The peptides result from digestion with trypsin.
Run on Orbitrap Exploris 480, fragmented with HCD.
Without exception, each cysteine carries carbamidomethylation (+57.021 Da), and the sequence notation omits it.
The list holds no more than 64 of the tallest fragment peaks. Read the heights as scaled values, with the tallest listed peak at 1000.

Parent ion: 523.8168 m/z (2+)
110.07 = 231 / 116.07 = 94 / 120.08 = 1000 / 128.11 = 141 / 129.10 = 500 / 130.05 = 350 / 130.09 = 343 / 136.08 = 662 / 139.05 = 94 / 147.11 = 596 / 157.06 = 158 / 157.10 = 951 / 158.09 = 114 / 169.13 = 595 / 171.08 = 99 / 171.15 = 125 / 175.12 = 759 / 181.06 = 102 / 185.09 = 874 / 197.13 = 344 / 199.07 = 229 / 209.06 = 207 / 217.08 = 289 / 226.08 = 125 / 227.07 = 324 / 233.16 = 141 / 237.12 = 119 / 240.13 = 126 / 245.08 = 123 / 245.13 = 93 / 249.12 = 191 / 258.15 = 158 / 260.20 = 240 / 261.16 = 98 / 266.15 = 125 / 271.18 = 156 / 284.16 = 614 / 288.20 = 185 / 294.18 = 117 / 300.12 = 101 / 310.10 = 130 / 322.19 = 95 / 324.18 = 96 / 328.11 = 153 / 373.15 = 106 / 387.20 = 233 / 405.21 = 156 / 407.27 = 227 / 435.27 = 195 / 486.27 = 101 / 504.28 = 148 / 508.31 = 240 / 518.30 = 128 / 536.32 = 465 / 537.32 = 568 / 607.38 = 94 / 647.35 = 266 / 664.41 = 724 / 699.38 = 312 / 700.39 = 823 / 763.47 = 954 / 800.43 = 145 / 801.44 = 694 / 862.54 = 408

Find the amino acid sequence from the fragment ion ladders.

The precursor at m/z 523.8168 with charge 2+ has a neutral mass of 1045.619 Da.

Beginning at water plus a proton (19.018), read the y ions from the C-terminus:
y1 147.11: +128.09 = K
y2 260.20: +113.09 = L/I
y3 407.27: +147.07 = F
y4 508.31: +101.04 = T
y5 607.38: +99.07 = V
y6 664.41: +57.03 = G
y7 763.47: +99.06 = V
y8 862.54: +99.07 = V
Difference between MH+ and the last y ion: 184.09 = possibly P + S (order not shown)

b ions, from the N-terminus, starting at a proton (1.007):
b2 185.09: +184.08 = possibly P + S (order not shown)
b3 284.16: +99.07 = V

Partial sequence: [gap 184.08]VVGVTFLK. Any L could be I.

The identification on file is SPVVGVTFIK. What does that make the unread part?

SP weighs 184.085, for the gap of 184.08.
Whole peptide: calculated 1045.617 Da, measured 1045.619.

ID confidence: very strong, 99%
Interpreted peaks: 120.08 is Imm-F, 763.47 is y7, 157.10 is a2, 185.09 is b2, 664.41 is y6, 284.16 is b3, 147.11 is y1, 129.10 is y1-H2O, 862.54 is y8, 130.09 is y1-NH3, 260.20 is y2, 508.31 is y4, 407.27 is y3, 258.15 is internal GVT, 405.21 is internal GVTF, 240.13 is internal GVT-H2O, 266.15 is b3-H2O, 607.38 is y5